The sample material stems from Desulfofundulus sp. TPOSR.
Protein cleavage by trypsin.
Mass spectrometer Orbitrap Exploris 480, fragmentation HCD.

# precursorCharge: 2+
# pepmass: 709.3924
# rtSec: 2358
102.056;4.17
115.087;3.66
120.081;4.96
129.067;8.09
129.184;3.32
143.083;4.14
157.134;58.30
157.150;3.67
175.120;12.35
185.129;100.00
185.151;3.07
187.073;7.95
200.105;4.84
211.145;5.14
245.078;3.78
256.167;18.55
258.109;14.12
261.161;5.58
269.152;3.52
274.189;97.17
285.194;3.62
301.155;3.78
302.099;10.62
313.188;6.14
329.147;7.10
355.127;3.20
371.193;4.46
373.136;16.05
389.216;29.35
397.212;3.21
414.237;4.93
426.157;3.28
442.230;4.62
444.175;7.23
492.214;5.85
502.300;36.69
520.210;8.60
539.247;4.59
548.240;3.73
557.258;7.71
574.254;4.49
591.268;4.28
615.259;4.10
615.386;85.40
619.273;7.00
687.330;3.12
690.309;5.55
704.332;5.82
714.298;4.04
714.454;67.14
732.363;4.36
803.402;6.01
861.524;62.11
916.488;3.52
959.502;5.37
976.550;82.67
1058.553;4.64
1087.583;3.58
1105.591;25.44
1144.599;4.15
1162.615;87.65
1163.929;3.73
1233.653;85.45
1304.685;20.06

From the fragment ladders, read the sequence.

At charge 2+, a precursor m/z of 709.3924 gives a neutral mass of 1416.770 Da.

y series, read from the C-terminus, starting from water plus a proton (19.018):
y1 175.120: +156.102 = R
y2 274.189: +99.069 = V
y3 389.216: +115.027 = D
y4 502.300: +113.084 = L/I
y5 615.386: +113.086 = L/I
y6 714.454: +99.068 = V
y7 861.524: +147.070 = F
y8 976.550: +115.026 = D
y9 1105.591: +129.041 = E
y10 1162.615: +57.024 = G
y11 1233.653: +71.038 = A
y12 1304.685: +71.032 = A
Between the last y ion and the whole peptide (MH+): 113.09 = L/I

Stepping through the b ions from the N-terminus, beginning from a proton (1.007):
b2 185.129: +184.122 = a gap, perhaps A + L/I
b3 256.167: +71.038 = A
b4 313.188: +57.021 = G
b5 442.230: +129.042 = E
b6 557.258: +115.028 = D
b7 704.332: +147.074 = F
b8 803.402: +99.070 = V
b9 916.488: +113.086 = L/I
b11 1144.599: +228.111 = a gap, perhaps D + L/I, or E + V, or M + P
Subtract the last b ion from the whole peptide (MH+, less water): 255.17 = a gap, perhaps R + V

Matched to LAAGEDFVLLDVR, 1416.761 Da calc. The steps do not tell L from I, so the letters chosen there are not shown by the ladders.

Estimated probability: 99%
Fragment annotation:
  175.12 y1
  274.19 y2
  389.22 y3
  502.30 y4
  615.39 y5
  714.45 y6
  861.52 y7
  976.55 y8
  1105.59 y9
  1162.62 y10
  1233.65 y11
  1304.69 y12
  185.13 b2
  256.17 b3
  313.19 b4
  442.23 b5
  557.26 b6
  704.33 b7
  803.40 b8
  916.49 b9
  1144.60 b11
  1087.58 y9-H2O
  539.25 b6-H2O
  157.13 a2
  285.19 a4
  414.24 a5
  115.09 int. AA-CO
  129.07 int. AG
  143.08 int. AA
  187.07 int. GE
  200.11 int. AAG
  245.08 int. ED
  258.11 int. AGE
  302.10 int. GED
  329.15 int. AAGE
  373.14 int. AGED
  102.06 E immonium
  120.08 F immonium